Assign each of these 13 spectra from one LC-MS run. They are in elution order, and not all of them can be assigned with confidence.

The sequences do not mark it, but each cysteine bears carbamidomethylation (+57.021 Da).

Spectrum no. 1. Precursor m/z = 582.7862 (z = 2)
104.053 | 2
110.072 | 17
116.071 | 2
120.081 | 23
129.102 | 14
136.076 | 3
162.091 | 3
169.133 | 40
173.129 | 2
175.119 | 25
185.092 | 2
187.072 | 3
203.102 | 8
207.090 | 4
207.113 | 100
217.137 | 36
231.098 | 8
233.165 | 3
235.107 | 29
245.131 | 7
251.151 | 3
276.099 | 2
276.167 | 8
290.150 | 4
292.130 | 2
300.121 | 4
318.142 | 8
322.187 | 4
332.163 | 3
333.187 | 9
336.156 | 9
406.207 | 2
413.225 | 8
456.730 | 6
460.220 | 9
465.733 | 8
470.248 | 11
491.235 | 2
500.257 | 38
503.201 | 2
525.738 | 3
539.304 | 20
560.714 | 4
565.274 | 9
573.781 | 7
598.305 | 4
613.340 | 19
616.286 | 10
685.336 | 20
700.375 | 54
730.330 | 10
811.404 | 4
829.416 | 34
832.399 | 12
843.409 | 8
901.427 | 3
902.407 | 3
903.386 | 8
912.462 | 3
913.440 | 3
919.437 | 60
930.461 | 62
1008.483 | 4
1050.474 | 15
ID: IMSFSQHGTR with an M+1 precursor
Chance of being right: 0.99
Could also be: nothing close
Elemental formula: C49H78N16O15S | Measured neutral mass: 1163.558 Da (M+1 peak)
Peaks accounted for:
104.05	imm. M
110.07	imm. H
120.08	imm. F
175.12	y1
217.14	a2
245.13	b2
276.17	y2
332.16	b3
333.19	y3
460.22	y8(2+)
470.25	y4
525.74	y9(2+)
598.31	y5
685.34	y6
832.40	y7
901.43	y8-H2O
902.41	y8-NH3
919.44	y8
1050.47	y9

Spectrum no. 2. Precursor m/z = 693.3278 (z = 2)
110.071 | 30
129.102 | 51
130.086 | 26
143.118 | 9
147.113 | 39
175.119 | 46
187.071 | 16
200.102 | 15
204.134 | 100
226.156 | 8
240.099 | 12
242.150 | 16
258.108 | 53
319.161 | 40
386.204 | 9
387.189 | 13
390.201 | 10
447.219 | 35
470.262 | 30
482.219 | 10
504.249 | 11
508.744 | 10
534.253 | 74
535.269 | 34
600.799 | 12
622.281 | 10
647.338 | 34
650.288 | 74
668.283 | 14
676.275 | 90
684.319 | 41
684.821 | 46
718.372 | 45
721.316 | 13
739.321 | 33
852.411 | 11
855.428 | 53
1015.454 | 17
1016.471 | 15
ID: unknown
Measured neutral mass: 1384.641 Da

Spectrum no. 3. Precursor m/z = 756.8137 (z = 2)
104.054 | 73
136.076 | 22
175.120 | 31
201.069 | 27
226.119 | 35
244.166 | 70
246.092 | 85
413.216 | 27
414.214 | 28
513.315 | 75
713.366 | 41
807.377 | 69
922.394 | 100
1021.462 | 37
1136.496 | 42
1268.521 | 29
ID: unknown
Measured neutral mass: 1511.613 Da

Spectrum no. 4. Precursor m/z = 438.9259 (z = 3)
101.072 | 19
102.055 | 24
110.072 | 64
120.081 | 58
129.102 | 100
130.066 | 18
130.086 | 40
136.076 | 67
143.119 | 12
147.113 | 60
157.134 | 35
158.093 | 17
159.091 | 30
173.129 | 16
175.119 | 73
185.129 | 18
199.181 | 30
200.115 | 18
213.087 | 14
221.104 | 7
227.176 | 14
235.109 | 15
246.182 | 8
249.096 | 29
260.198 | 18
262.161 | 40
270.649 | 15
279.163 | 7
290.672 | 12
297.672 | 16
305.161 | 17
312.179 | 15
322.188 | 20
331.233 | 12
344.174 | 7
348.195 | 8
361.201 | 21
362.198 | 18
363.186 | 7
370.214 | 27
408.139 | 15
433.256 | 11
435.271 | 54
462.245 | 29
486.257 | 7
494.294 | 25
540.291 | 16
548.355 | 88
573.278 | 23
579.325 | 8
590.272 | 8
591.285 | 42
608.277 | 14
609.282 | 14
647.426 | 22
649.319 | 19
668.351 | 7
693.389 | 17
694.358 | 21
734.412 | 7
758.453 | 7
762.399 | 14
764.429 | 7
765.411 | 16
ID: (carb)-RKPDQVIIFR
Chance of being right: 0.85
Could also be: nothing close
Elemental formula: C59H99N19O15 | Error: -0.7 ppm | Measured neutral mass: 1313.756 Da
Peaks accounted for:
101.07	imm. Q
120.08	imm. F
158.09	y1-NH3
175.12	y1
200.12	b1
270.65	b4(2+)
305.16	y2-NH3
322.19	y2
433.26	prec-NH3(3+)
435.27	y3
540.29	b4
548.36	y4
647.43	y5
668.35	b5
758.45	y6-NH3

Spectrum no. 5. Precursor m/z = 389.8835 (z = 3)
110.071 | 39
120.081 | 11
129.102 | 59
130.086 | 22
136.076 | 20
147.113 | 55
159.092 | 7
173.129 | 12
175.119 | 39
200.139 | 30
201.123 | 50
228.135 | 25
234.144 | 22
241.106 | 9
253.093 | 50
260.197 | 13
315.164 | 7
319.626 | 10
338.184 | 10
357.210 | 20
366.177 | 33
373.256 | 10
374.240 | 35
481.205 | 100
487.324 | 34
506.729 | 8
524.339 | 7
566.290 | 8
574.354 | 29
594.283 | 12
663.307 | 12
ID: not identified
Measured neutral mass: 1166.629 Da

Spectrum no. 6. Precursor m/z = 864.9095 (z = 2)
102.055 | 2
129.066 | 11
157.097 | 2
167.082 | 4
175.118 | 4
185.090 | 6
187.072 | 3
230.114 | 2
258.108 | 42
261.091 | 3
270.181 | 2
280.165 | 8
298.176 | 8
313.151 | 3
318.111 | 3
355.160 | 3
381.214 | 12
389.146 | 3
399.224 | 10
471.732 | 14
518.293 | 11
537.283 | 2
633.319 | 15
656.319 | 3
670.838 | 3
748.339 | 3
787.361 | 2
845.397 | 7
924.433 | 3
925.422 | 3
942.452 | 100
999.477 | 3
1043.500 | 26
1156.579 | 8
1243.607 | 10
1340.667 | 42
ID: AGEMPSLTPPDDE(me)SIR
Chance of being right: 0.80
Could also be: AGEMPSLTPPDD(me)ESIR, 0.05
Measured neutral mass: 1727.804 Da
Peaks accounted for, assuming the first:
102.06	imm. E
129.07	b2
157.10	int(PS-CO)
167.08	int(PS-H2O)
175.12	y1
185.09	int(PS)
187.07	int(GE)
230.11	a3
258.11	b3
261.09	int(EM)
280.17	int(PSL-H2O)
298.18	int(PSL)
318.11	int(GEM)
389.15	b4
399.22	int(PSLT)
471.73	y8(2+)
518.29	y4
633.32	y5
670.84	y12(2+)
748.34	y6
787.36	b8
845.40	y7
924.43	y8-H2O
925.42	y8-NH3
942.45	y8
1043.50	y9
1156.58	y10
1243.61	y11
1340.67	y12

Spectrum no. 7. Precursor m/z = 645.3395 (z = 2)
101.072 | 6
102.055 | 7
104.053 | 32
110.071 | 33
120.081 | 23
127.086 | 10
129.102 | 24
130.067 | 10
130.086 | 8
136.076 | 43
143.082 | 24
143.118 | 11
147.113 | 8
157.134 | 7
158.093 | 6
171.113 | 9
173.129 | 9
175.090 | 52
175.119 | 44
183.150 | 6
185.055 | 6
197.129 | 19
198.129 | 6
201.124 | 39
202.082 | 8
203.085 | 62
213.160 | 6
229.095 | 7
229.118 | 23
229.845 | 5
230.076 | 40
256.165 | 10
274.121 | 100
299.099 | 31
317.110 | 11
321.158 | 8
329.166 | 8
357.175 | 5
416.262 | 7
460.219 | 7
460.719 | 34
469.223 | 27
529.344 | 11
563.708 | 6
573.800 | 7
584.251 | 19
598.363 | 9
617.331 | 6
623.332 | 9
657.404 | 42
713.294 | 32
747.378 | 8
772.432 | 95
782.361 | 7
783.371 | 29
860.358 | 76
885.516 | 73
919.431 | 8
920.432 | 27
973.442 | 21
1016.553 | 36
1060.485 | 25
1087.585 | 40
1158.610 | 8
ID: not identified
Measured neutral mass: 1288.664 Da

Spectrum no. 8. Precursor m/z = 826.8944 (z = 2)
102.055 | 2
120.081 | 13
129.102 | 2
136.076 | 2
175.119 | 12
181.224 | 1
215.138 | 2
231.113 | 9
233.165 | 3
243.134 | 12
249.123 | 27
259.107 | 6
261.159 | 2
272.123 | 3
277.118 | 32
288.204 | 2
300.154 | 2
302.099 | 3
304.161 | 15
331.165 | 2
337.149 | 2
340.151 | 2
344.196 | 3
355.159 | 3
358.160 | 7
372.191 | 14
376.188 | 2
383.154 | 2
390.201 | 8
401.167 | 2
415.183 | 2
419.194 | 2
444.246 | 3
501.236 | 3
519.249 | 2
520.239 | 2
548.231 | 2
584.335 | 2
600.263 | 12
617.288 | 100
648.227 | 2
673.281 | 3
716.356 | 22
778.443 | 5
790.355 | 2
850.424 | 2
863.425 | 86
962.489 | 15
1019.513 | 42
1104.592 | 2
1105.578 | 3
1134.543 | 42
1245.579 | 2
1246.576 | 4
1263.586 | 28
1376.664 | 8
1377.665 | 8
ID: unidentified
Measured neutral mass: 1651.774 Da

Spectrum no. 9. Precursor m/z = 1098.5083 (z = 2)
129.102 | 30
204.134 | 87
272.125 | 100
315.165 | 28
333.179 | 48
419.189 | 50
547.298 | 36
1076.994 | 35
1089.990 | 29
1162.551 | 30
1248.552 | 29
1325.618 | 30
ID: (carb)-EVFLSDHYDVQSADTIEGK
Chance of being right: 0.40
Could also be: nothing close
Measured neutral mass: 2195.002 Da
Peaks accounted for:
129.10	y1-H2O
204.13	y2
272.13	b2
315.17	y3-H2O
333.18	y3
419.19	b3
547.30	y5
1089.99	prec-NH3(2+)
1162.55	y11
1248.55	b10
1325.62	y12

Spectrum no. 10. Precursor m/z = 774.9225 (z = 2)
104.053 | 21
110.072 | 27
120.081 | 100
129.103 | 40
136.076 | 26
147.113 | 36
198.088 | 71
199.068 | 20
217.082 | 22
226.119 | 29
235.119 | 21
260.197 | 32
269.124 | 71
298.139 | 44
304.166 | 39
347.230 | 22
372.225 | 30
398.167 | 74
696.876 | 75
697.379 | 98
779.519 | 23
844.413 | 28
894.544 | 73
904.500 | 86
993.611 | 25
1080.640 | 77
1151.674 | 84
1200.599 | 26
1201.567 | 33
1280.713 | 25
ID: (carb)-GPAEASVDAVHLVLK
Chance of being right: 0.85
Could also be: nothing close
Elemental formula: C68H113N19O22 | Error: -0.2 ppm | Measured neutral mass: 1547.830 Da
Peaks accounted for:
110.07	imm. H
129.10	y1-H2O
147.11	y1
198.09	b2
260.20	y2
269.12	b3
298.14	int(PAE)
398.17	b4
779.52	y7
894.54	y8
993.61	y9
1080.64	y10
1151.67	y11
1280.71	y12

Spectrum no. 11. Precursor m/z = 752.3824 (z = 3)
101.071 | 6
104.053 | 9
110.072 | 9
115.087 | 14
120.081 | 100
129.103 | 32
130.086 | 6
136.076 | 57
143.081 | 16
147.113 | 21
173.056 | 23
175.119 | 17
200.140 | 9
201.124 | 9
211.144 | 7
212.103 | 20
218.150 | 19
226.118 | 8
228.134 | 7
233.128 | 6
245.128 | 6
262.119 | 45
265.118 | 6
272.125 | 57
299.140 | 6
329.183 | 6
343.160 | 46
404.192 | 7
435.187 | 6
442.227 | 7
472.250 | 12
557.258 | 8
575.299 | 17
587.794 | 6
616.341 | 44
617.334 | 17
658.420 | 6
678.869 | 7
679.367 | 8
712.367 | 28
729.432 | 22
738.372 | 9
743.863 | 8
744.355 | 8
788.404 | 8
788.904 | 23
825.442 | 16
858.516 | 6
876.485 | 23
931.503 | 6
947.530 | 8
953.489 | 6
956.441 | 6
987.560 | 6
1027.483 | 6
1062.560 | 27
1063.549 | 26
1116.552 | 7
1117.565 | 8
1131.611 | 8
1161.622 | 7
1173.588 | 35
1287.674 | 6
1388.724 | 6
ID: unidentified
Measured neutral mass: 2254.125 Da

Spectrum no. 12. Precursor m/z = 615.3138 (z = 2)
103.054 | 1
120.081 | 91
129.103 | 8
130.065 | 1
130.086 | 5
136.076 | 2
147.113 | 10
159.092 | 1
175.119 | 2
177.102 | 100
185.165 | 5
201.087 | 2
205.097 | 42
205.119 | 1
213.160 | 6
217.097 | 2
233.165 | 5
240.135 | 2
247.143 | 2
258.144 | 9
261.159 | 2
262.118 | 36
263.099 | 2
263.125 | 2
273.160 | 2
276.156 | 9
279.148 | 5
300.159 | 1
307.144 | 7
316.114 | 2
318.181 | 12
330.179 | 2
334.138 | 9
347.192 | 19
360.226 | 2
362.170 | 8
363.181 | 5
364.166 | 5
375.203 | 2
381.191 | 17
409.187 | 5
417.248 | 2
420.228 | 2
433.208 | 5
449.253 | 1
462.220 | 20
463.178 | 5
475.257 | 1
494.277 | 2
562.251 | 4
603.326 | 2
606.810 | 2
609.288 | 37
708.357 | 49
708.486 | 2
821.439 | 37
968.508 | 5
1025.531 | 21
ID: unassigned
Measured neutral mass: 1228.613 Da

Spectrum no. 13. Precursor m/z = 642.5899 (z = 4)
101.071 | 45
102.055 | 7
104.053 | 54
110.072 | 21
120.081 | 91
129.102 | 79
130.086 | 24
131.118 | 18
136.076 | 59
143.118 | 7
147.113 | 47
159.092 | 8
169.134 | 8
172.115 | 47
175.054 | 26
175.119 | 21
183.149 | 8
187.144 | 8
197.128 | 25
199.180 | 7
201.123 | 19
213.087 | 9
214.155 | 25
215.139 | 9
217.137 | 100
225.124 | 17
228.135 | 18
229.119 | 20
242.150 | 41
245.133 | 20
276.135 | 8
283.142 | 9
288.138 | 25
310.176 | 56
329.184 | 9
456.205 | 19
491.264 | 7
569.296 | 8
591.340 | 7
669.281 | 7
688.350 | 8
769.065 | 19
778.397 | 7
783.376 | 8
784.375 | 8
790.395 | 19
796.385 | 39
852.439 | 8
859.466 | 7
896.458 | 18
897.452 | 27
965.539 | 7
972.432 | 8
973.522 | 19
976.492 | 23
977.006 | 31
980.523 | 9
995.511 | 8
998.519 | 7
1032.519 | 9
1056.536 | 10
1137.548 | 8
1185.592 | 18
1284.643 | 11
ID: MLQIQPDKDIVVEFIKNEDYK with an M+2 precursor
Chance of being right: 0.90
Could also be: nothing close
Elemental formula: C116H185N27O36S | Measured neutral mass: 2566.330 Da (M+2 peak)
Peaks accounted for:
101.07	imm. Q
102.06	imm. E
104.05	imm. M
120.08	imm. F
129.10	y1-H2O
130.09	y1-NH3
136.08	imm. Y
147.11	y1
201.12	int(DI-CO)
213.09	int(PD)
214.16	int(LQ-CO)
217.14	a2
229.12	int(DI)
242.15	int(LQ)
245.13	b2
310.18	y2
569.30	int(PDKDI)
796.39	y6
1056.54	y8
1284.64	y10

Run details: Proteolysis was carried out with trypsin. MS instrument: Q Exactive.